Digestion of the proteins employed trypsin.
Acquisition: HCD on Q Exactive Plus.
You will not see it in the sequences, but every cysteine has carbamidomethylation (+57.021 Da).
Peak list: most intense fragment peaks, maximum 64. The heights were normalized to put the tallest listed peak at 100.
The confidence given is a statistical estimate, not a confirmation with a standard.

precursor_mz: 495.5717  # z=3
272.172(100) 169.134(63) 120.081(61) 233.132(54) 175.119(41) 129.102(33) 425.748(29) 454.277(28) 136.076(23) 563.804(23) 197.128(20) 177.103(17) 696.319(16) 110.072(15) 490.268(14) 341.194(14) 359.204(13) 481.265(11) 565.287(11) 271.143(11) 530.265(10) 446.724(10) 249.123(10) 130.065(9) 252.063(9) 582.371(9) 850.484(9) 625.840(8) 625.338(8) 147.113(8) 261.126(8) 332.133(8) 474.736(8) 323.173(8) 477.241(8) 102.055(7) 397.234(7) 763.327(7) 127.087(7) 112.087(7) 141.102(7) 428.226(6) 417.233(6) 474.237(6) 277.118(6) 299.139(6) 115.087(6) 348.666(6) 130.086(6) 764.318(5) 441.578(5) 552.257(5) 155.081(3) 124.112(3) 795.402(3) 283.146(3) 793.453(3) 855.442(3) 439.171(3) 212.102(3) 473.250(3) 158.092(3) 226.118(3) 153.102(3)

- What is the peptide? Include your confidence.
  1. M[+15.9949]IFEGPNKLS[+79.9663]PR - secure, 99%

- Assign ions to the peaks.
  102.055 imm(E); 112.087 imm(R-NH3); 120.081 imm(F); 127.087 int GP-CO; 155.081 int GP; 158.092 y1-NH3; 175.119 y1; 197.128 b2-CH4SO; 212.102 int PN; 233.132 a2; 249.123 int FE-CO; 261.126 b2; 272.172 y2; 277.118 int FE; 341.194 y3-H3PO4; 397.234 y7-H3PO4^2+; 425.748 y8-H3PO4^2+; 439.171 y3; 454.277 y4-H3PO4; 474.237 parent-CH4SO^3+; 474.736 y8^2+; 490.268 y9-H3PO4^2+; 530.265 b5-CH4SO; 552.257 y4; 563.804 y10-H3PO4^2+; 582.371 y5-H3PO4; 850.484 y8-H3PO4

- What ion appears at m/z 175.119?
  Peak at m/z 175.119, assigned y1: the last residue (R), charge 1+.

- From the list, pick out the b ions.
  b2.